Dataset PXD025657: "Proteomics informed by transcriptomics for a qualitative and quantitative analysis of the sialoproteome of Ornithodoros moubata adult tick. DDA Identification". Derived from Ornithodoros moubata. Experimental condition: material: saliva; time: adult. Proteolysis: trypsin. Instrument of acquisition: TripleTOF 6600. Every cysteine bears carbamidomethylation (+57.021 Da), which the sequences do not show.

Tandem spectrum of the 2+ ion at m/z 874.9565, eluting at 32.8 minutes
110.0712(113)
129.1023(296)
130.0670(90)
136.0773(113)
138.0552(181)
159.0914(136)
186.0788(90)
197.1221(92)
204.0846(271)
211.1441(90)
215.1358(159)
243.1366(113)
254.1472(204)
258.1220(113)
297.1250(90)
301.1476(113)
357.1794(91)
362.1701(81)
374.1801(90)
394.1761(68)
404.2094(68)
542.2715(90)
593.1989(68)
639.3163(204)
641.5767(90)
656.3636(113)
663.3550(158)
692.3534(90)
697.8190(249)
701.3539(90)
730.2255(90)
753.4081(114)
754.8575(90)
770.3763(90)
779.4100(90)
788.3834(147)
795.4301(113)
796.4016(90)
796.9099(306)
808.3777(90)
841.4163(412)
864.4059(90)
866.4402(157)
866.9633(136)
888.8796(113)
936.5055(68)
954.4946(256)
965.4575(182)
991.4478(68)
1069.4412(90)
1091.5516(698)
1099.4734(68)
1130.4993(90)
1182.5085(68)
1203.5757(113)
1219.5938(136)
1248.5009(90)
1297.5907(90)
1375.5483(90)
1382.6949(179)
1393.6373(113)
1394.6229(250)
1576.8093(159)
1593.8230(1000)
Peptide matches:
  GVPLYQHIADLSGNHK: firm
Mods: none; Molecular formula: C78H121N23O23; Cleavages seen: 9 of 15; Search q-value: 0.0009; Residues the ladder does not order: G1-V2, D10-L11, S12-K16
Identified fragments:
110.0712(113) = imm. H
129.1023(296) = a2
130.0670(90) = ?
136.0773(113) = imm. Y
138.0552(181) = ?
159.0914(136) = ?
186.0788(90) = ?
197.1221(92) = ?
204.0846(271) = ?
211.1441(90) = ?
215.1358(159) = ?
243.1366(113) = ?
254.1472(204) = b3
258.1220(113) = ?
297.1250(90) = ?
301.1476(113) = ?
357.1794(91) = ?
362.1701(81) = ?
374.1801(90) = ?
394.1761(68) = ?
404.2094(68) = ?
542.2715(90) = y5
593.1989(68) = ?
639.3163(204) = ?
641.5767(90) = ?
656.3636(113) = ?
663.3550(158) = ?
692.3534(90) = ?
697.8190(249) = ?
701.3539(90) = ?
730.2255(90) = ?
753.4081(114) = ?
754.8575(90) = ?
770.3763(90) = y7
779.4100(90) = ?
788.3834(147) = ?
795.4301(113) = b7
796.4016(90) = ?
796.9099(306) = y14^2
808.3777(90) = ?
841.4163(412) = y8
864.4059(90) = ?
866.4402(157) = precursor-17^2
866.9633(136) = ?
888.8796(113) = ?
936.5055(68) = y9-18
954.4946(256) = y9
965.4575(182) = ?
991.4478(68) = ?
1069.4412(90) = ?
1091.5516(698) = y10
1099.4734(68) = ?
1130.4993(90) = ?
1182.5085(68) = ?
1203.5757(113) = ?
1219.5938(136) = y11
1248.5009(90) = ?
1297.5907(90) = ?
1375.5483(90) = ?
1382.6949(179) = y12
1393.6373(113) = ?
1394.6229(250) = ?
1576.8093(159) = ?
1593.8230(1000) = ?